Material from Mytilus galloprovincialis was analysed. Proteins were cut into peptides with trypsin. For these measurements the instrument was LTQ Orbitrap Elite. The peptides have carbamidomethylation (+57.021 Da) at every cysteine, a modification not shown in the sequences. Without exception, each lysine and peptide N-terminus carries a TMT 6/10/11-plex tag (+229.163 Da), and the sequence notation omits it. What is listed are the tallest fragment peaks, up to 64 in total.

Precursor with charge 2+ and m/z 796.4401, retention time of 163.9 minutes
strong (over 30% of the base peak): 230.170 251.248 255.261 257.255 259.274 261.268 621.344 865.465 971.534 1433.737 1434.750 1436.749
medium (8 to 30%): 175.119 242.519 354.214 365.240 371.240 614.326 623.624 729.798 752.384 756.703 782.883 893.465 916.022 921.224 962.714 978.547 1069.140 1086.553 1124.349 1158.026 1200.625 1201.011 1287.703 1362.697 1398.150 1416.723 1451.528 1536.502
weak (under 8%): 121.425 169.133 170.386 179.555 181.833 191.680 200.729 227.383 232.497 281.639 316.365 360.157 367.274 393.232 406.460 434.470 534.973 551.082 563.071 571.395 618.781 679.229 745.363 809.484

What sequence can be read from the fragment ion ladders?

Precursor record: m/z 796.4401 | charge 2+ | neutral mass 1590.866 Da.

y ladder, read from the C-terminal end, beginning with water plus a proton (19.018):
y1 175.119: +156.101 = R
y3 371.240: +196.121 = a gap that could be P + V
y5 614.326: +243.086 = a gap that could be D + Q, or E + N, or G + W
y? 971.534: +357.208 = residues left unassigned
y? 1086.553: +115.019 = D
Step from the final y ion to the whole peptide (MH+): 505.32 = a gap that could be L/I + Y, after taking off the terminal +229.16

b ladder, starting at 1.007 for a proton, read from the N-terminus:
b1 393.232: +392.225 = Y with the terminal +229.16
b3 621.344: +228.112 = a gap that could be D + L/I, or E + V, or M + P
b4 752.384: +131.040 = M
b5 865.465: +113.081 = L/I
b6 978.547: +113.082 = L/I

Across the two ladders, b 393.232 to the complement of y 1086.553: 113.10 = L/I

Together the steps give YLDMLL[gap 243.086][gap 196.121]R, with each open stretch written as its mass. Leu and Ile weigh the same, so both are written L.

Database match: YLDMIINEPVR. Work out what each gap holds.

NE weighs 243.086, for the gap of 243.086.
PV weighs 196.121, for the gap of 196.121.
Calculated mass 1590.864 Da; observed 1590.866 Da.

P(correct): 0.99
Peak identities: y1 175.119, whole tag 230.170, y3-NH3 354.214, int(LDM) 360.157, a1 365.240, y3 371.240, b1 393.232, y5 614.326, b3 621.344, b4 752.384, b5 865.465, y8 971.534, b6 978.547, y9 1086.553